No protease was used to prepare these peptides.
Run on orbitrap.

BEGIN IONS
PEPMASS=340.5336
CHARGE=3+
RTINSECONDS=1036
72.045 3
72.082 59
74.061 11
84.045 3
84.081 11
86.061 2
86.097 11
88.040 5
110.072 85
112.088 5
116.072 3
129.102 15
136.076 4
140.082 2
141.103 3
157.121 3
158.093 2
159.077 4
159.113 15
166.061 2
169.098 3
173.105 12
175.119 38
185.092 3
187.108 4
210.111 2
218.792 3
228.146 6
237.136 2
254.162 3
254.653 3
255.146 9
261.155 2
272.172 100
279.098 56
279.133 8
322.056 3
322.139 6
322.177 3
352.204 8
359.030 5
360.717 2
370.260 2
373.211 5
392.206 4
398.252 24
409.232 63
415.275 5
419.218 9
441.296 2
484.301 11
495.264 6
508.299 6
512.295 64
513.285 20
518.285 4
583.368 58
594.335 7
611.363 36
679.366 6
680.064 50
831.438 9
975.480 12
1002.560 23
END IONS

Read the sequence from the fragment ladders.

Since the precursor at m/z 340.5336 has charge 3+, its neutral mass is 1018.579 Da.

y series (read from the C-terminus; start 19.018, water plus a proton):
y1 175.119: +156.101 = R
y2 272.172: +97.053 = P
y3 409.232: +137.060 = H
y4 508.299: +99.067 = V
y6 679.366: +171.067 = a gap that fits G + N (order open)
Spacing between the final y ion and MH+: 340.22 = residues left unassigned

From the N-terminus, the b series, with one proton (1.007) as its origin:
b2 228.146: +227.139 = a gap that fits A + R, or L/I + N, or Q + V (order open)
b4 398.252: +170.106 = a gap that fits A + V, or G + L/I (order open)
b5 512.295: +114.043 = N
b6 611.363: +99.068 = V
From the final b ion to the whole peptide (MH+ minus water): 390.21 = residues left unassigned

Joining the ladders at b 228.146 and y 679.366: 113.08 = L/I
Joining the ladders at b 398.252 and y 679.366: 57.02 = G

Sequence with mass gaps: (227.139 Da)LGNVHPR. Each L may be isoleucine.

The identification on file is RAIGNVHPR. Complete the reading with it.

227.139 = RA (calculated 227.138)
Peptide mass: 1018.578 Da (calculated).

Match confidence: 0.99
Explained peaks: 175.119 y1; 272.172 y2; 409.232 y3; 508.299 y4; 254.653 y4 2+; 679.366 y6; 228.146 b2; 398.252 b4; 512.295 b5; 611.363 b6; 158.093 y1-NH3; 254.162 y2-H2O; 255.146 y2-NH3; 392.206 y3-NH3; 495.264 b5-NH3; 594.335 b6-NH3; 370.260 a4; 484.301 a5; 583.368 a6; 237.136 internal-VH; 72.082 imm V; 86.097 imm L/I; 110.072 imm H; 112.088 imm R-NH3